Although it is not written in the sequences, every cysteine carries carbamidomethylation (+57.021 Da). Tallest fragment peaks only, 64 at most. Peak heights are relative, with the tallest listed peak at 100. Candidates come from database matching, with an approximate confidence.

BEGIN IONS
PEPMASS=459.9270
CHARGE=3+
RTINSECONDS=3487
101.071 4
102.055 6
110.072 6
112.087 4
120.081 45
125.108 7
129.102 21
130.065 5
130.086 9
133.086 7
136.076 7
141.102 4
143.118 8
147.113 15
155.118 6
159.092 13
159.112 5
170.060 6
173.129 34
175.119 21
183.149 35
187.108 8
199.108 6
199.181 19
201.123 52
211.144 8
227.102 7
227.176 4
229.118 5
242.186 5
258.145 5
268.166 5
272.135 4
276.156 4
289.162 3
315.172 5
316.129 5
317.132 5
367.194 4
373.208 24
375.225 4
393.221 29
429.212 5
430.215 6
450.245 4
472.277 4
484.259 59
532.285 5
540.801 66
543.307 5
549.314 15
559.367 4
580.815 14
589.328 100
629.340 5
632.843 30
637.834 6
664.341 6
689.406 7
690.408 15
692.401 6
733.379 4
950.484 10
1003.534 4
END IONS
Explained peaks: 175.12 = y1; 289.16 = y2; 549.31 = y4; 664.34 = y5; 484.26 = y7++; 540.80 = y8++; 589.33 = y9++; 393.22 = y9+++; 632.84 = y10++; 201.12 = b2; 272.14 = y2-NH3; 532.29 = y4-NH3; 950.48 = y7-NH3; 580.82 = y9-NH3++; 173.13 = a2; 183.15 = int. PI-CO; 211.14 = int. PI; 629.34 = int. PIFRD; 112.09 = imm(R-NH3); 120.08 = imm(F)
Top candidate: LSPIFRDFLNR (0.99)
Modified residues: none
Molecular formula: C64H100N18O16
Explained intensity: 64%
Bond coverage: 8 of 10
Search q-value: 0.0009

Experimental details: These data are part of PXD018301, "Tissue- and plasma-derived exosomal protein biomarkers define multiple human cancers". Species listed for the study: Homo sapiens and Mus musculus. Experimental condition: strain: 4T1 (breast cancer cell line); material: exosomes from cell culture supernatant; extract: sequential ultracentrifugation, tryptic digest. Enzymatic digestion was performed using trypsin. Fragmentation: HCD.